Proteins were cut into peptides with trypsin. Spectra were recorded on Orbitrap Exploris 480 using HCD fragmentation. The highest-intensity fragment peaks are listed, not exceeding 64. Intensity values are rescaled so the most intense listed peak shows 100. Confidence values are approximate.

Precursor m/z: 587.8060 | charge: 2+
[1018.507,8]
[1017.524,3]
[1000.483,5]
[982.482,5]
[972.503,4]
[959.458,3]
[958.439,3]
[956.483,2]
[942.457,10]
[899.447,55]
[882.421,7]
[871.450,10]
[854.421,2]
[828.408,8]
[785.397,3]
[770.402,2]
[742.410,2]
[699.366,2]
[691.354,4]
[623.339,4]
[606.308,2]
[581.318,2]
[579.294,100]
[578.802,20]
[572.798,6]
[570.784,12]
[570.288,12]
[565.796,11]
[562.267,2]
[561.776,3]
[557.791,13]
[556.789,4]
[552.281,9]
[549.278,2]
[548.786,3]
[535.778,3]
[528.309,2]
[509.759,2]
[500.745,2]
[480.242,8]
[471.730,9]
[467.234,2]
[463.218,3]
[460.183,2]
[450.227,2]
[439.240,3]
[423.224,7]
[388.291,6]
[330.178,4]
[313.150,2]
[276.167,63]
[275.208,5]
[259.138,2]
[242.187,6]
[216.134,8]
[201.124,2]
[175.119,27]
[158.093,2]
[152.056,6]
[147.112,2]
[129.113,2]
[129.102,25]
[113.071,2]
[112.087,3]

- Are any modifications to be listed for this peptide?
  No modifications to list.

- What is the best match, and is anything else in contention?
  SKNHRFETR - confident

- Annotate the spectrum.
  y1+ = 175.119, y2+ = 276.167, y4+ = 552.281, y6++ = 423.224, y7++ = 480.242, b2+ = 216.134, b3+ = 330.178, b4+ = 467.234, b5+ = 623.339, b6+ = 770.402, b7+ = 899.447, b7++ = 450.227, b8+ = 1000.483, b8++ = 500.745, y1-NH3+ = 158.093, y2-NH3+ = 259.138, y5-NH3+ = 691.354, y6-NH3+ = 828.408, y7-NH3+ = 942.457, y7-NH3++ = 471.730, y8-NH3++ = 535.778, b3-NH3+ = 313.150, b5-NH3+ = 606.308, b7-NH3+ = 882.421, b8-H2O+ = 982.482, a4+ = 439.240, a6+ = 742.410, a7+ = 871.450, a8+ = 972.503, precursor-H2O++ = 578.802, precursor-NH3++ = 579.294, imm(R-NH3) = 112.087, imm(R) = 129.113

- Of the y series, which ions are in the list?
  y1, y2, y4, y6 and y7.

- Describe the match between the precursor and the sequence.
  Error -2.4 ppm vs. calculated m/z 587.8074.